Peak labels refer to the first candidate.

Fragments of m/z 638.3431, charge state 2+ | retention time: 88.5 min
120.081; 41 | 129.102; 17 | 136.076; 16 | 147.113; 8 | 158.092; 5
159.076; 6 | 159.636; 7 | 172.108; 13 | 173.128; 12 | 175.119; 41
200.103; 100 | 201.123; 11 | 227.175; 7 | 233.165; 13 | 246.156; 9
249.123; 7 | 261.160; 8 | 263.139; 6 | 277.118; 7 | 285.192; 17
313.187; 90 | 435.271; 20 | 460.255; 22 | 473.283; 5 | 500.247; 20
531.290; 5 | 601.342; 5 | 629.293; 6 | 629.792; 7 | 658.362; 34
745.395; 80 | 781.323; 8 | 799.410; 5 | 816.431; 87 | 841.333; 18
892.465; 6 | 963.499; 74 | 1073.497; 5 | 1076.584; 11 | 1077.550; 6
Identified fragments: y1 +R (175.12); y2 +A (246.16); y4 +NL (473.28); y5 +Q (601.34); y6 +G (658.36); y7 +S (745.40); y8 +A (816.43); y9 +F (963.50); y10 +L (1076.58); b2 +[+43.0058]-GV (200.10); b3 +L (313.19); b4 +F (460.26); b5 +A (531.29); y1-NH3 (158.09); y8-NH3 (799.41); a2 (172.11); a3 (285.19); int(AS) (159.08); int(LF-CO) (233.17); int(LF) (261.16); immonium F (120.08)
Sequences that fit:
- [+43.0058]-GVLFASGQNLAR - 90%
PTMs: carbamylation on the N-terminus
Molecular formula: C55H90N18O17
Monoisotopic mass: 1274.6731 Da
Explained intensity: 78%
Bonds covered: 9 of 11
From protein: Cytosol aminopeptidase (LAP3, P28838)
Protein positions: 189-200
Organism: Homo sapiens

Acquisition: Sample origin: Homo sapiens. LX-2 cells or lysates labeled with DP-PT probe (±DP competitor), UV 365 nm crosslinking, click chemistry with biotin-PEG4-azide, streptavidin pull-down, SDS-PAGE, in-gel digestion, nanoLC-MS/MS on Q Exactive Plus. Recorded for this sample: strain: LX-2; material: hepatic stellate cell lysate (in vitro labeling); comparison: 10 µM DP-PT probe versus 10 µM DP-PT probe plus 50 µM DP. Proteins were proteolysed with trypsin. The fragmentation method was HCD.